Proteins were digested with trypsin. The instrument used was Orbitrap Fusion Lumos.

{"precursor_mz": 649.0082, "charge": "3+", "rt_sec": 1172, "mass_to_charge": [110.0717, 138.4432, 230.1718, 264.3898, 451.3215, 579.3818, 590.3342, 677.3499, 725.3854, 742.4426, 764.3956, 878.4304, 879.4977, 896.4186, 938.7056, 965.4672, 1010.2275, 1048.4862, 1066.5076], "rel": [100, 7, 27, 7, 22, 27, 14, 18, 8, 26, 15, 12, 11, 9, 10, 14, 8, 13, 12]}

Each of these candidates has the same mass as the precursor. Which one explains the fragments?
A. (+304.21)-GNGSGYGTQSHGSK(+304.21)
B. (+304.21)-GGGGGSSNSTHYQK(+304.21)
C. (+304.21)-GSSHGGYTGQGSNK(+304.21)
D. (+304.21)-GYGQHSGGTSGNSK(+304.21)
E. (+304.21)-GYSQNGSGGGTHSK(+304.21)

The peptide is (+304.21)-GGGGGSSNSTHYQK(+304.21) (B). Matched b and y ions stand at 2 for A, 9 for B, 1 for C, 1 for D and 1 for E.

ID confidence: confident, 99%
Ion assignments: {"y1 +K(+304.21)": 451.32, "y2 +Q": 579.38, "y3 +Y": 742.44, "y4 +H": 879.50, "b6": 677.35, "b7 +S": 764.40, "b8 +N": 878.43, "b9 +S": 965.47, "b10 +T": 1066.51, "b10-H2O": 1048.49, "imm(H)": 110.07}